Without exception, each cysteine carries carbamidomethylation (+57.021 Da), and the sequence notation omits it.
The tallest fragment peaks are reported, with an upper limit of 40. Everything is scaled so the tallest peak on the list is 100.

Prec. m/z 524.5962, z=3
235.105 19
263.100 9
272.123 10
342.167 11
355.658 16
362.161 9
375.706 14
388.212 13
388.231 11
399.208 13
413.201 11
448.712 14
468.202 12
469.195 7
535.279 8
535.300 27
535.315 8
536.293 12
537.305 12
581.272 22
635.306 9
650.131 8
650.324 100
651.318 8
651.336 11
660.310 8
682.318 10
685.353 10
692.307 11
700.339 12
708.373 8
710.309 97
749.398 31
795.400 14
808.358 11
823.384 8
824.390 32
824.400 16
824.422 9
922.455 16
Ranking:
  DSHQLEIVDFVNR (firm, 99%)
Modified residues: none | Chemical formula: C68H106N20O23 | Calculated monoisotopic mass: 1570.7740 Da | Mass error: -4.6 ppm | Explained intensity: 58% | Backbone bonds with an ion: 7 of 12 | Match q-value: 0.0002 | Protein: Gfo/Idh/MocA family oxidoreductase (NEF87_003807, A0ABY6HVH4) | Location: 344-356 | Organism: Candidatus Lokiarchaeum | Observed mass: 1570.767 Da
Labelled peaks: y5 650.324, b6 710.309, y6 749.398, y4 535.300, b5 581.272, internal-DF-CO 235.105, b6(2+) 355.658, b8 922.455, a7 795.400, y3 388.231, b6-H2O 692.307, y11(2+) 685.353, a6 682.318, internal-DF 263.100, b7 823.384

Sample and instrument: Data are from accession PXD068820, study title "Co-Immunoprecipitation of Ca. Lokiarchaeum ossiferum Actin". Taxonomy: Candidatus Lokiarchaeum ossiferum. The study asks which proteins interact with the archaeal actin homologue (Lokiactin) in the Asgard archaeon Candidatus Lokiarchaeum ossiferum, as part of work on actin-dependent protrusion dynamics and crawling motility. Formaldehyde-crosslinked enrichment cultures were lysed, and Lokiactin complexes were immunoprecipitated with an anti-Lokiactin antibody, with IgG beads as the negative control, in replicate pull-downs. Digest: trypsin. Spectra from timsTOF HT.